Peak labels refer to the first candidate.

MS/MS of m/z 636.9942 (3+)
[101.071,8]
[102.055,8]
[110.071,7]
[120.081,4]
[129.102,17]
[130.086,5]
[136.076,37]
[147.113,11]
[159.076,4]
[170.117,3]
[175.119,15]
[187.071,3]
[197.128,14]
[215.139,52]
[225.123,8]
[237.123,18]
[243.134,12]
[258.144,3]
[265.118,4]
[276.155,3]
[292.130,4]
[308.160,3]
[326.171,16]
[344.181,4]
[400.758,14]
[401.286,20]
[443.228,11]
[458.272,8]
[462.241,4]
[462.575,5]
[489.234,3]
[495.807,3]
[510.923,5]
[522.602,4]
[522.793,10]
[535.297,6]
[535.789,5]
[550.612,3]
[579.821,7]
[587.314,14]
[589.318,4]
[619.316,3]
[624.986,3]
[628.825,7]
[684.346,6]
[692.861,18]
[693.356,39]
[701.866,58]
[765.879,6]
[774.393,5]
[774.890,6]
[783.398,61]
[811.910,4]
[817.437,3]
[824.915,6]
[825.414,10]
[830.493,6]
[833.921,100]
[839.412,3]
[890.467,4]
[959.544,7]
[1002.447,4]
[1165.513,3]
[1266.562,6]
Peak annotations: 175.119 (y1 +R), 401.286 (y3 +IL), 400.758 (y6++ +RKN[+0.9840]), 458.272 (y7++ +D), 522.793 (y8++ +E), 587.314 (y9++ +E), 701.866 (y11++ +QT), 783.398 (y12++ +Y), 522.602 (y12+++), 833.921 (y13++ +T), 890.467 (y14++ +L), 243.134 (b2 +EL), 344.181 (b3 +T), 692.861 (y11-H2O++), 693.356 (y11-NH3++), 774.393 (y12-H2O++), 774.890 (y12-NH3++), 824.915 (y13-H2O++), 825.414 (y13-NH3++), 225.123 (b2-H2O), 326.171 (b3-H2O), 489.234 (b4-H2O), 102.055 (a1), 215.139 (a2), 237.123 (internal-TY-CO), 265.118 (internal-TY), 292.130 (internal-YQ), 101.071 (imm(Q)), 136.076 (imm(Y))
Peptide call: ELTYQTEEDRKN[+0.9840]ILR (0.50); ELTYQTEEDRKN[+0.9840]LLR (0.50)

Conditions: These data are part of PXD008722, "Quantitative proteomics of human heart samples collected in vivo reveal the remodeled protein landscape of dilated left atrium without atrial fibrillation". This sample is of Homo sapiens origin. Sample conditions: material: right atrium biopsy; clinical group: mitral valve regurgitation; fraction: 6. Proteins were cut into peptides with trypsin. Spectra were acquired by HCD fragmentation; the instrument was Q Exactive.